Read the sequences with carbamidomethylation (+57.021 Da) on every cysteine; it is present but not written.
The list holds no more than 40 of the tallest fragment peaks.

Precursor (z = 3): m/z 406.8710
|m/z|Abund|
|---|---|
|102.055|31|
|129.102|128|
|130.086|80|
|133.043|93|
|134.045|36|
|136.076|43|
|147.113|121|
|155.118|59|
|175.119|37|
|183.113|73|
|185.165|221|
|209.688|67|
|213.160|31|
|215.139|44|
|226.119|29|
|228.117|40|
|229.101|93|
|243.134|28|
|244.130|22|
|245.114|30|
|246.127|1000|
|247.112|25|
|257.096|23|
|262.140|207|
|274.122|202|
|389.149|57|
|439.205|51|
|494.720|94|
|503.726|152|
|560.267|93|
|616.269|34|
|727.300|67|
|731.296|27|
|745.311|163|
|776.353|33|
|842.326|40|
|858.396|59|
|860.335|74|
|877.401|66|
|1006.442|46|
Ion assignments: y1 +K 147.113; y2 +D 262.140; y6 776.353; y7 +T 877.401; y7^2 439.205; y8 +E 1006.442; y8^2 503.726; y9^2 +I 560.267; b2 +VI 213.160; y1-H2O 129.102; y1-NH3 130.086; y2-H2O 244.130; y2-NH3 245.114; y8-H2O^2 494.720; a2 185.165; immonium E 102.055
Best hit: VIETNREN(deam)DK - 0.80 / VIETN(deam)RENDK - 0.15
The fragments leave the site open.
Neutral mass: 1217.591 Da

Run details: Derived from Homo sapiens. Proteolysis was carried out with trypsin. These are HCD spectra.